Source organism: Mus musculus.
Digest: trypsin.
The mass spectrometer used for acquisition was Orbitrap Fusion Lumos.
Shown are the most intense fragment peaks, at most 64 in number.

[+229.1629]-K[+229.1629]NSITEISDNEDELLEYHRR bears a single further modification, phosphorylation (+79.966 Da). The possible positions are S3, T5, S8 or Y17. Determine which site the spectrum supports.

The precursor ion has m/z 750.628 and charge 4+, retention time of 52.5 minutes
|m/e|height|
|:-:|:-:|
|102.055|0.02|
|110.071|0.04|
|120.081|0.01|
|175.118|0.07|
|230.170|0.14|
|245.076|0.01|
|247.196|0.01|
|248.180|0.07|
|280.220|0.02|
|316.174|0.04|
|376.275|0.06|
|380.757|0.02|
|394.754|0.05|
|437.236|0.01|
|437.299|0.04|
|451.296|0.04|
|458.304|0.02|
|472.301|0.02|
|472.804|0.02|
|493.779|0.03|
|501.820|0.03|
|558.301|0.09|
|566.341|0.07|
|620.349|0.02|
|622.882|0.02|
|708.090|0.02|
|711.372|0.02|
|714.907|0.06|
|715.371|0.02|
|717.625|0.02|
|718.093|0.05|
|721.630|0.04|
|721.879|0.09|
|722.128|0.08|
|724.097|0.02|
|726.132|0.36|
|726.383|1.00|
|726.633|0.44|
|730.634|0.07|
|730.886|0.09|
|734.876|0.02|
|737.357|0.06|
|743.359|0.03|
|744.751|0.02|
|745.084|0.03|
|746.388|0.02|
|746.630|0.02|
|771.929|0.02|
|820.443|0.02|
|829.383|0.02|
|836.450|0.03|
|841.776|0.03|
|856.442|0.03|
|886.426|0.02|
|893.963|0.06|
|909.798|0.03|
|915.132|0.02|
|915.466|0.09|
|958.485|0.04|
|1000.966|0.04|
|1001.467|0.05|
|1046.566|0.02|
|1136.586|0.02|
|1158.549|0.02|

S8 fits b5^2+ at 501.820, b6^2+ at 566.341 and b7^2+ at 622.882; the alternative, T5, fails to. A fit to b3^2+ at 394.754, b4^2+ at 451.296 and b6^2+ at 566.341 is obtained with S8 and not with S3. The ions y4^2+ at 316.174, y8^2+ at 558.301 and y11^2+ at 737.357 fit S8 and not Y17. The position is S8, as in [+229.1629]-K[+229.1629]NSITEIS[+79.9663]DNEDELLEYHRR.

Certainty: firm
Peak assignments: 102.06 is Imm-E, 110.07 is Imm-H, 175.12 is y1, 230.17 is whole tag, 316.17 is y4^2+, 394.75 is b3^2+, 437.24 is y6^2+, 451.30 is b4^2+, 493.78 is y7^2+, 501.82 is b5^2+, 558.30 is y8^2+, 566.34 is b6^2+, 622.88 is b7^2+, 714.91 is b9-98^2+, 726.13 is precursor-98^4+, 726.38 is precursor-98^4+ isotope, 726.63 is precursor-98^4+ 2nd isotope, 737.36 is y11^2+, 743.36 is y5-17, 771.93 is b10-98^2+, 829.38 is y13-98^2+, 836.45 is b11-98^2+, 856.44 is y6-17, 893.96 is b12-98^2+, 958.49 is b13-98^2+, 1000.97 is y16-98^2+, 1001.47 is y16-98^2+ isotope